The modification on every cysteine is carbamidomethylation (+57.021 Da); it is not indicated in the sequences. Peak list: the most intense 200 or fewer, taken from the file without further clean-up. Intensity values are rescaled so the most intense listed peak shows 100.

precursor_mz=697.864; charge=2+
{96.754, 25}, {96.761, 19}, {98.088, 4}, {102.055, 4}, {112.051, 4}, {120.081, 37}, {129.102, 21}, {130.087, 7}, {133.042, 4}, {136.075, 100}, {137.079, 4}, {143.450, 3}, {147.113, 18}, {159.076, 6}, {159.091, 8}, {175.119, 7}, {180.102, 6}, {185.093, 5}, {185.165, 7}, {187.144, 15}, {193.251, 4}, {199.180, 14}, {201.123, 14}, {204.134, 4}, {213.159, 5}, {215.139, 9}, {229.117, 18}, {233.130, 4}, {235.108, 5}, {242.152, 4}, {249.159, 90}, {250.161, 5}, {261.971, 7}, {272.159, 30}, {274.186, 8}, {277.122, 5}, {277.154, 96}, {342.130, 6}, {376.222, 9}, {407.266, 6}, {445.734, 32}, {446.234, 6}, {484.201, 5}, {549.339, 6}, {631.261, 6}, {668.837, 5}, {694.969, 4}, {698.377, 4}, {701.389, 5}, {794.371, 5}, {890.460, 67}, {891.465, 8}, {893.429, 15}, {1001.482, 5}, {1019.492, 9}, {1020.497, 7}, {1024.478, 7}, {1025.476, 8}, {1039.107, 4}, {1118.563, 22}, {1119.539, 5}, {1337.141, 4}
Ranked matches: {"YLVEPEDAAFLK": "99%"}
Molecular formula: C66H99N13O20 | Calculated mass: 1393.7129 Da | Matched intensity: 67% | Bonds covered: 6 of 11 | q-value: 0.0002 | Protein: 26S proteasome non-ATPase regulatory subunit 2 (TRIADDRAFT_36957, B3RL38) | Position in protein: 185-196 | Residues the ladder does not order: Y1-L2, P5-D7, F10-L11
Labelled peaks: 136.075 (Y immonium); 277.154 (b2); 249.159 (a2); 890.460 (y8); 120.081 (F immonium); 445.734 (y8++); 1118.563 (y10); 129.102 (y1-H2O); 147.113 (y1); 229.117 (internal VE); 201.123 (internal VE-CO); 376.222 (b3); 891.465 (y8 M+1); 185.165 (internal LV-CO); 130.087 (y1-NH3); 407.266 (y3); 446.234 (y8++ M+1); 549.339 (y5); 342.130 (internal PED); 1001.482 (y9-H2O); 484.201 (internal PEDAA); 213.159 (internal LV); 250.161 (a2 M+1); 137.079 (Y immonium M+1); 102.055 (E immonium)

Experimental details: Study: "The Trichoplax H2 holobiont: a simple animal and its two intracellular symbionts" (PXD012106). The sample comes from Trichoplax sp. H2. Experimental condition: material: whole animals. The digest was prepared with trypsin. How were the spectra acquired? On Q Exactive, using HCD.